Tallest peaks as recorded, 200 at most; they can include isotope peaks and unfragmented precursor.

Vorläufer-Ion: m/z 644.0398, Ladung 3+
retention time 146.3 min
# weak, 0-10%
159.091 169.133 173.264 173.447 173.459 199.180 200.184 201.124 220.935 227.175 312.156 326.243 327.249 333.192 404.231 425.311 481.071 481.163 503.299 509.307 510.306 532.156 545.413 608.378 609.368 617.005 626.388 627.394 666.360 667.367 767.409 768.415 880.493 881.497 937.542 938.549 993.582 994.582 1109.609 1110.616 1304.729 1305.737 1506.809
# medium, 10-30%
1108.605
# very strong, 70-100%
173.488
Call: LLVVSNPVDILTYVAWK
Confidence: 98%
Mods: none | Chemical formula: C93H148N20O24 | Monoisotopic mass: 1929.0975 Da | Precursor mass error: +0.0 ppm | Intensity explained: 44% | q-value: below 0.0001 | Neutral mass: 1929.098 Da
Peak annotations: {"159.091": "immonium W", "199.180": "a2", "200.184": "a2+i", "227.175": "b2", "312.156": "internal PVD", "326.243": "b3", "327.249": "b3+i", "333.192": "y2", "404.231": "y3", "425.311": "b4", "503.299": "y4", "608.378": "b6-H2O", "609.368": "b6-NH3", "626.388": "b6", "627.394": "b6+i", "666.360": "y5", "667.367": "y5+i", "767.409": "y6", "768.415": "y6+i", "880.493": "y7", "881.497": "y7+i", "937.542": "b9", "938.549": "b9+i", "993.582": "y8", "994.582": "y8+i", "1108.605": "y9", "1109.609": "y9+i", "1110.616": "y9+2i", "1304.729": "y11", "1305.737": "y11+i"}

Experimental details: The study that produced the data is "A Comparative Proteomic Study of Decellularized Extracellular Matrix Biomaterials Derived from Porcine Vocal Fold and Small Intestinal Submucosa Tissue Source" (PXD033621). Sample from Sus scrofa. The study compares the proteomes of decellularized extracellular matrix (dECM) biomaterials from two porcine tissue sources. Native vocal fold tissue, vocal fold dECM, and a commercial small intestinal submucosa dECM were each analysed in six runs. Proteins were cut into peptides with trypsin. Mass spectrometer: Orbitrap Fusion.